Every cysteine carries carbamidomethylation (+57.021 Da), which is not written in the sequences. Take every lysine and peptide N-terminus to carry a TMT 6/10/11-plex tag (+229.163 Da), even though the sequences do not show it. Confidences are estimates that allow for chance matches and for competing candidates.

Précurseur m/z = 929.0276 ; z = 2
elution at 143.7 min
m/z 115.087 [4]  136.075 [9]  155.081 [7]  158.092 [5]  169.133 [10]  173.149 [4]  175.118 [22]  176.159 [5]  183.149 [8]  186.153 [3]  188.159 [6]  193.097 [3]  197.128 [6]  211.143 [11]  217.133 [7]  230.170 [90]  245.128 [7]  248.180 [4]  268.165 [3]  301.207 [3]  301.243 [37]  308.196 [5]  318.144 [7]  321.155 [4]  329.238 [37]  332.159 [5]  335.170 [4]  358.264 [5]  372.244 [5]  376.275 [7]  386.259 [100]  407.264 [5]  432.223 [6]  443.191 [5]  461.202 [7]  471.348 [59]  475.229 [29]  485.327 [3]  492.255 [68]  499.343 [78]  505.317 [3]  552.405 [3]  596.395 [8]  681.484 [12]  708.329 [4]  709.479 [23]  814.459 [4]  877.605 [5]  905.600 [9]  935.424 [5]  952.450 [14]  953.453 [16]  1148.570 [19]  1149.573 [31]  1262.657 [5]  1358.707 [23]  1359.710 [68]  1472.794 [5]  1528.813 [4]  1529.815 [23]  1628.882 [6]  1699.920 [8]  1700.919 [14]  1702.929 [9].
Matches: {"VGLPLPVPFSEPGYR": "99%"}
Modifications: only the fixed ones
Monoisotopic mass: 1856.0399 Da
Cleavages seen: 9 of 14
Species: Mus musculus
Precursor neutral mass: 1856.041 Da
Fragment matches: {"136.075": "immonium Y", "155.081": "internal PG", "158.092": "y1-NH3", "169.133": "internal PV-CO", "175.118": "y1", "183.149": "internal LP-CO", "197.128": "internal PV", "211.143": "internal LP", "217.133": "internal PF-CO", "230.170": "whole tag", "245.128": "internal PF", "268.165": "internal GLP", "301.243": "a1", "308.196": "internal PLP", "318.144": "internal PGY", "321.155": "y2-NH3", "329.238": "b1", "332.159": "internal PFS", "358.264": "a2", "386.259": "b2", "407.264": "internal PLPV", "461.202": "internal PFSE", "471.348": "a3", "475.229": "y4-NH3", "492.255": "y4", "499.343": "b3", "596.395": "b4", "681.484": "a5", "708.329": "y6", "709.479": "b5", "877.605": "a7", "905.600": "b7", "935.424": "y8-NH3", "952.450": "y8", "953.453": "y8 iso1", "1148.570": "y10", "1358.707": "y12", "1528.813": "y14"}

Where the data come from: Taxonomy: Mus musculus. Sample details: material: primary lung fibroblasts; tmt channels: control, hypoosmotic, hyperosmotic, low temperature, high temperature (duplicates) mixed in one run. The digesting enzyme was trypsin. Acquisition details: instrument Q Exactive, fragmentation HCD.